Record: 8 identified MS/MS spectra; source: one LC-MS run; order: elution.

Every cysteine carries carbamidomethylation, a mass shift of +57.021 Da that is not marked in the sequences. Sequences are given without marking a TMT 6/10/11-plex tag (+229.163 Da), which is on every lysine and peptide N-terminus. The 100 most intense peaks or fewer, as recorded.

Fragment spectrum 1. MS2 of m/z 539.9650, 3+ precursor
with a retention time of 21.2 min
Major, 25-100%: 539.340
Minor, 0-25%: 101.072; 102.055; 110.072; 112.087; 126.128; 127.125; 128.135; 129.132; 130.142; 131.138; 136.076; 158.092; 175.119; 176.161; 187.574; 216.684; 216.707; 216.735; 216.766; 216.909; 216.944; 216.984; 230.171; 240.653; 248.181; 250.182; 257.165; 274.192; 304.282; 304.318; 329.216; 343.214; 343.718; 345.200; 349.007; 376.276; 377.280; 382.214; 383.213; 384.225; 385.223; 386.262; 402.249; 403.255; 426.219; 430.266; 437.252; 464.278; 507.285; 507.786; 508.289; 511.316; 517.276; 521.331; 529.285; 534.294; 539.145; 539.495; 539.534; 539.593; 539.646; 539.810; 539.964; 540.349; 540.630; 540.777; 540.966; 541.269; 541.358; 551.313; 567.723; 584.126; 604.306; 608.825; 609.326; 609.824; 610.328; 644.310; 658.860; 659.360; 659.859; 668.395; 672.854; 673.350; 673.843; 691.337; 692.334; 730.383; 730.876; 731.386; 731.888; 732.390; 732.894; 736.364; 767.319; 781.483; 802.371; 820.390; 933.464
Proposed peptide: LRGELESSDQVR
Posterior probability: 0.99
Species: Rattus norvegicus
Marked peaks: 175.119 y1 | 274.192 y2 | 402.249 y3 | 517.276 y4 | 604.306 y5 | 691.337 y6 | 820.390 y7 | 933.464 y8 | 250.182 b2^2 | 343.214 b4^2 | 464.278 b6^2 | 551.313 b8^2 | 608.825 b9^2 | 672.854 b10^2 | 158.092 y1-NH3 | 257.165 y2-NH3 | 385.223 y3-NH3 | 802.371 y7-H2O | 668.395 b4-NH3 | 781.483 b5-NH3 | 534.294 precursor-NH3^3 | 539.964 precursor^3 | 101.072 immonium Q | 102.055 immonium E | 112.087 immonium R-NH3 | 230.171 tag ion | 126.128 tag reporter | 127.125 tag reporter | 128.135 tag reporter | 129.132 tag reporter | 130.142 tag reporter | 131.138 tag reporter | 343.718 b4^2 M+1 | 403.255 y3 M+1 | 609.326 b9^2 M+1 | 609.824 b9^2 M+2 | 610.328 b9^2 M+3 | 673.350 b10^2 M+1 | 692.334 y6 M+1

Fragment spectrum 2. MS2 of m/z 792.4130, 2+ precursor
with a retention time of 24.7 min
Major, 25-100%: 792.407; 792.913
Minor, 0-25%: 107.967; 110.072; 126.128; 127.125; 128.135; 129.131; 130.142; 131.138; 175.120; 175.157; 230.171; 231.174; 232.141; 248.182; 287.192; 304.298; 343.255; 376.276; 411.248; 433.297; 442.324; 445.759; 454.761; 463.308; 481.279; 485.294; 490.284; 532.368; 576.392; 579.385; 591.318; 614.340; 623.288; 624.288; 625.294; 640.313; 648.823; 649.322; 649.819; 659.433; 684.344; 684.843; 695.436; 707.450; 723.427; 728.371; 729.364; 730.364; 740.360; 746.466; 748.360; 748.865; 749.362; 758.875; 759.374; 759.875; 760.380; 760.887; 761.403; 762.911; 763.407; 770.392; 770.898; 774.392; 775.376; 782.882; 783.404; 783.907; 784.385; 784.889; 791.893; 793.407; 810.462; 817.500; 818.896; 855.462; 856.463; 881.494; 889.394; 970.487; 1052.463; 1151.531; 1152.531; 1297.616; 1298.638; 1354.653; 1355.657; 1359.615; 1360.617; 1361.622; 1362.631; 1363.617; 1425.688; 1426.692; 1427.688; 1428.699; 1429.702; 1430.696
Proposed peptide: GPTEDCYVGK
Posterior probability: 0.99
Species: Rattus norvegicus
Marked peaks: 376.276 y1 | 433.297 y2 | 532.368 y3 | 695.436 y4 | 855.462 y5 | 970.487 y6 | 1297.616 y9 | 287.192 b1 | 485.294 b3 | 614.340 b4 | 729.364 b5 | 889.394 b6 | 1052.463 b7 | 1151.531 b8 | 640.313 y9-H2O^2 | 783.404 precursor-H2O^2 | 792.407 precursor^2 | 230.171 tag ion | 126.128 tag reporter | 127.125 tag reporter | 128.135 tag reporter | 129.131 tag reporter | 130.142 tag reporter | 131.138 tag reporter | 231.174 tag ion M+1 | 730.364 b5 M+1 | 783.907 precursor-H2O^2 M+1 | 792.913 precursor^2 M+1 | 793.407 precursor^2 M+2 | 856.463 y5 M+1 | 1152.531 b8 M+1
Likely co-fragmented peptide: LVHQNSASDDAEASM(+15.99)ISK (3+, m/z 793.08): 442.324 b2 | 463.308 y2 | 576.392 y3 | 579.385 b3 | 723.427 y4 | 810.462 y5 | 881.494 y6

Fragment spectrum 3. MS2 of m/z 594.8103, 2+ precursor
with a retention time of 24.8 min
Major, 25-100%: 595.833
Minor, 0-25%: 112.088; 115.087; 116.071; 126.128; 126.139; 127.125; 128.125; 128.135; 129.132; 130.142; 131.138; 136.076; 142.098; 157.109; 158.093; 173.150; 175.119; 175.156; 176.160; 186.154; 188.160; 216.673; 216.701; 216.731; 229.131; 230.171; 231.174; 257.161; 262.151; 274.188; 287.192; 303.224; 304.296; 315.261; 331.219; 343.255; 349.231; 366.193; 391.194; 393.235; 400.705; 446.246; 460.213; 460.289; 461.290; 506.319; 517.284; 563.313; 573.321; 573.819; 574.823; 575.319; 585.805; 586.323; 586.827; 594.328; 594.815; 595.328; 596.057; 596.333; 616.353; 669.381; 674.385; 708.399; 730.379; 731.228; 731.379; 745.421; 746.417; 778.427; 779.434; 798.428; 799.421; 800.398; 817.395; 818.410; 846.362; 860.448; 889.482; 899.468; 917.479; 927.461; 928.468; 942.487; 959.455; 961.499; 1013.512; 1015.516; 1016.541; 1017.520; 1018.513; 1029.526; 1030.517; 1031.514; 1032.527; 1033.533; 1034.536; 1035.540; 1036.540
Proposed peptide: LYYEESR
Posterior probability: 0.99
Marked peaks: 175.119 y1 | 262.151 y2 | 391.194 y3 | 846.362 y6 | 343.255 b1 | 506.319 b2 | 669.381 b3 | 798.428 b4 | 927.461 b5 | 157.109 y1-H2O | 158.093 y1-NH3 | 315.261 a1 | 899.468 a5 | 585.805 precursor-H2O^2 | 112.088 immonium R-NH3 | 136.076 immonium Y | 230.171 tag ion | 126.128 tag reporter | 127.125 tag reporter | 128.125 tag reporter | 128.135 tag reporter | 129.132 tag reporter | 130.142 tag reporter | 131.138 tag reporter | 231.174 tag ion M+1 | 928.468 b5 M+1

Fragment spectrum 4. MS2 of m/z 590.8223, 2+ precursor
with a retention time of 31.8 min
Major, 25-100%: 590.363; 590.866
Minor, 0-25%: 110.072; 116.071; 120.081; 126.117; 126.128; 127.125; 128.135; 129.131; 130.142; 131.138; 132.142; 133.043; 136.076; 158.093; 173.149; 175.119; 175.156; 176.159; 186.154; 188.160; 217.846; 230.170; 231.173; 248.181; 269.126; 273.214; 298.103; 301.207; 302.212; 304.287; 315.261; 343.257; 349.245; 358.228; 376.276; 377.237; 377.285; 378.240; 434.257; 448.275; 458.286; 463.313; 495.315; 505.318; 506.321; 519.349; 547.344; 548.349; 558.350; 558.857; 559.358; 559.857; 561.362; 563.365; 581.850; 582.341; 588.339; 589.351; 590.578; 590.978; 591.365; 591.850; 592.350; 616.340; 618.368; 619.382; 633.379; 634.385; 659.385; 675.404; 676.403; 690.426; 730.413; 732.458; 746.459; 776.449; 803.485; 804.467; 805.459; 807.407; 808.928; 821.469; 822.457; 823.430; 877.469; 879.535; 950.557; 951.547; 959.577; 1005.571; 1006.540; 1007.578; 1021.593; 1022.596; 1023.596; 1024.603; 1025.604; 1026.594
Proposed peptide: QMVAAFER
Posterior probability: 0.90
Marked peaks: 175.119 y1 | 823.430 y7 | 358.228 b1 | 588.339 b3 | 659.385 b4 | 730.413 b5 | 877.469 b6 | 1006.540 b7 | 158.093 y1-NH3 | 120.081 immonium F | 230.170 tag ion | 126.117 tag reporter | 126.128 tag reporter | 127.125 tag reporter | 128.135 tag reporter | 129.131 tag reporter | 130.142 tag reporter | 131.138 tag reporter | 132.142 tag reporter M+1 | 231.173 tag ion M+1

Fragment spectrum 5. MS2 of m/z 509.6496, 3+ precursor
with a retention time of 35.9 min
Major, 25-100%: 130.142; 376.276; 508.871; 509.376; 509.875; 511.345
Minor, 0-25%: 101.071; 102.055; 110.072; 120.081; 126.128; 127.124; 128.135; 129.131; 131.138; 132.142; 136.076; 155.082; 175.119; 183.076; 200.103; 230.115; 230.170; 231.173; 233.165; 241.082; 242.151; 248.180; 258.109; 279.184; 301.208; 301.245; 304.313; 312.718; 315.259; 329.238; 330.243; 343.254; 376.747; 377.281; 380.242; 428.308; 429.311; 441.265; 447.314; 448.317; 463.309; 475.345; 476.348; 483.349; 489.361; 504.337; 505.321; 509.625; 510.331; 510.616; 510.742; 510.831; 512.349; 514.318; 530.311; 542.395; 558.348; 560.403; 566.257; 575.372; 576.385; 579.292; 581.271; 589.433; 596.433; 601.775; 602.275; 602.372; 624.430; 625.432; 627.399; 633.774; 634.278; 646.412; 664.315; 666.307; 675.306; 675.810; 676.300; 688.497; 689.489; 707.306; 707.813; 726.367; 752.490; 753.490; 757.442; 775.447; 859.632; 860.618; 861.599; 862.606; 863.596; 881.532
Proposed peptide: APLLQEAQAK
Posterior probability: 0.99
Marked peaks: 376.276 y1 | 447.314 y2 | 575.372 y3 | 646.412 y4 | 775.447 y5 | 301.208 b1 | 511.345 b3 | 624.430 b4 | 752.490 b5 | 881.532 b6 | 558.348 y3-NH3 | 757.442 y5-H2O | 483.349 a3 | 596.433 a4 | 101.071 immonium Q | 102.055 immonium E | 230.170 tag ion | 126.128 tag reporter | 127.124 tag reporter | 128.135 tag reporter | 129.131 tag reporter | 130.142 tag reporter | 131.138 tag reporter | 132.142 tag reporter M+1 | 231.173 tag ion M+1 | 377.281 y1 M+1 | 448.317 y2 M+1 | 512.349 b3 M+1 | 625.432 b4 M+1 | 753.490 b5 M+1

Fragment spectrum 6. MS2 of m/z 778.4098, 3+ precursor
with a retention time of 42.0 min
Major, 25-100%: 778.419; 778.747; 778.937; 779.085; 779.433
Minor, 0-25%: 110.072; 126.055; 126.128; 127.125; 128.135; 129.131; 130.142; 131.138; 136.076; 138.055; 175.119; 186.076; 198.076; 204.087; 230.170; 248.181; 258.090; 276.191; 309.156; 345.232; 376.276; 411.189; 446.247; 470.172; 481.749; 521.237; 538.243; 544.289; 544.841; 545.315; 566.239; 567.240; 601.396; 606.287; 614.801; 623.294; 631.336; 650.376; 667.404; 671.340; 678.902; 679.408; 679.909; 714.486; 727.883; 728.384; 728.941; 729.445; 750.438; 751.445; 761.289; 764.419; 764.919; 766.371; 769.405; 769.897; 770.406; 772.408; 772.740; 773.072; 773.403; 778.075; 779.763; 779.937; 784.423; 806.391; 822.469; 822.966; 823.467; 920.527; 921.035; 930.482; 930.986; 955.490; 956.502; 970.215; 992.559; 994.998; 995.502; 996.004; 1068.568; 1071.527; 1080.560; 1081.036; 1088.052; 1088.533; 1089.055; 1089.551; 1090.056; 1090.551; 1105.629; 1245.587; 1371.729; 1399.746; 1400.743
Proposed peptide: NAEFDRHELLIYEEVAR
Posterior probability: 0.99
Species: Rattus norvegicus
Marked peaks: 175.119 y1 | 766.371 y6 | 1105.629 y9 | 1371.729 y11 | 764.419 y12^2 | 544.289 b3 | 806.391 b5 | 481.749 b6^2 | 614.801 b8^2 | 671.340 b9^2 | 727.883 b10^2 | 784.423 b11^2 | 930.482 b13^2 | 994.998 b14^2 | 606.287 b8-NH3^2 | 1071.527 b16-NH3^2 | 772.408 precursor-H2O^3 | 110.072 immonium H | 136.076 immonium Y | 230.170 tag ion | 126.128 tag reporter | 127.125 tag reporter | 128.135 tag reporter | 129.131 tag reporter | 130.142 tag reporter | 131.138 tag reporter | 728.384 b10^2 M+1 | 764.919 y12^2 M+1 | 772.740 precursor-H2O^3 M+1 | 773.072 precursor-H2O^3 M+2 | 773.403 precursor-H2O^3 M+3 | 930.986 b13^2 M+1 | 995.502 b14^2 M+1 | 996.004 b14^2 M+2

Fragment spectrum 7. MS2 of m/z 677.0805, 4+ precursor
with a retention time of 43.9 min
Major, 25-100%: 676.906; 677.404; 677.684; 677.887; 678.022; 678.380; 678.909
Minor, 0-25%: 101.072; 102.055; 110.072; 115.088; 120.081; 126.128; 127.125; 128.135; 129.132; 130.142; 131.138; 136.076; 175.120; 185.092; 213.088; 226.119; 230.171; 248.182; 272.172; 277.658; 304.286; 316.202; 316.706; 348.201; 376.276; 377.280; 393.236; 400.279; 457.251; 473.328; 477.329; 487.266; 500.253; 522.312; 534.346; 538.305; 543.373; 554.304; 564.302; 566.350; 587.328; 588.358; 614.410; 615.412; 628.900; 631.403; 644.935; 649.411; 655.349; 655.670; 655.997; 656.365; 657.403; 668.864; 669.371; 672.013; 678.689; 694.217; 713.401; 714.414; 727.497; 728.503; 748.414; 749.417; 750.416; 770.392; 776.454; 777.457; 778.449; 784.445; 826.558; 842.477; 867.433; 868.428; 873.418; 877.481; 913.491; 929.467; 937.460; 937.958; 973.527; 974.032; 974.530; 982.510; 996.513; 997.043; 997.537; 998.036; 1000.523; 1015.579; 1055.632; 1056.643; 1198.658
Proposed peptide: GIPSEAESFTTLSCEPDTPNAPR
Posterior probability: 0.99
Species: Rattus norvegicus
Marked peaks: 175.120 y1 | 272.172 y2 | 457.251 y4 | 554.304 y5 | 277.658 y5^2 | 655.349 y6 | 770.392 y7 | 867.433 y8 | 400.279 b2 | 713.401 b5 | 784.445 b6 | 913.491 b7 | 1000.523 b8 | 566.350 b4-H2O | 982.510 b8-H2O | 102.055 immonium E | 120.081 immonium F | 230.171 tag ion | 126.128 tag reporter | 127.125 tag reporter | 128.135 tag reporter | 129.132 tag reporter | 130.142 tag reporter | 131.138 tag reporter | 868.428 y8 M+1

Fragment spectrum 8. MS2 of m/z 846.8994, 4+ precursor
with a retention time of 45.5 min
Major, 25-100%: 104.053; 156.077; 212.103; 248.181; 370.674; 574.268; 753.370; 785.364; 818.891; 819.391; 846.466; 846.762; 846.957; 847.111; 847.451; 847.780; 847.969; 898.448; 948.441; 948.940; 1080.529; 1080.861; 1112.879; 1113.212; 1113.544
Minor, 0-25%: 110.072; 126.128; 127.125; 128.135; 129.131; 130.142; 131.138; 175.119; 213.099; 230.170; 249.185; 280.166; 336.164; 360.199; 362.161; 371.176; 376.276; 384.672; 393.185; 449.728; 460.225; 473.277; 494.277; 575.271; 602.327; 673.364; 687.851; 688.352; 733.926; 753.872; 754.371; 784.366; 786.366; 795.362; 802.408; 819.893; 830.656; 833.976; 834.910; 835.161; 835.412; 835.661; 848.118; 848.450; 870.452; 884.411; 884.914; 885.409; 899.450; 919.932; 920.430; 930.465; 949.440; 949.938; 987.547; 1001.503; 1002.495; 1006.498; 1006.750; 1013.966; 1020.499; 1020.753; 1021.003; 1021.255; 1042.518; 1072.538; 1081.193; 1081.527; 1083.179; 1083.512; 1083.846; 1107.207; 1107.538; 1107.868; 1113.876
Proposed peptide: KQDDADQDMMMAGMASQAAQEAELNAR
Posterior probability: 0.99
Marked peaks: 175.119 y1 | 360.199 y3 | 602.327 y5 | 673.364 y6 | 802.408 y7 | 930.465 y8 | 1001.503 y9 | 1072.538 y10 | 687.851 b8^2 | 753.370 b9^2 | 818.891 b10^2 | 884.411 b11^2 | 919.932 b12^2 | 948.441 b13^2 | 1013.966 b14^2 | 104.053 immonium M | 230.170 tag ion | 126.128 tag reporter | 127.125 tag reporter | 128.135 tag reporter | 129.131 tag reporter | 130.142 tag reporter | 131.138 tag reporter | 688.352 b8^2 M+1 | 753.872 b9^2 M+1 | 754.371 b9^2 M+2 | 819.391 b10^2 M+1 | 819.893 b10^2 M+2 | 884.914 b11^2 M+1 | 885.409 b11^2 M+2 | 920.430 b12^2 M+1 | 948.940 b13^2 M+1 | 949.440 b13^2 M+2 | 949.938 b13^2 M+3

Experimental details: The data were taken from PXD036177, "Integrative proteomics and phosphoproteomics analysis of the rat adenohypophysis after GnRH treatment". The sample was obtained from Rattus norvegicus. Sample conditions: material: adenohypophysis; multiplexed conditions: negative control and GnRH (gonadorelin) treated. Digestion protease: trypsin. Tandem mass spectra were obtained on Q Exactive HF by means of HCD fragmentation.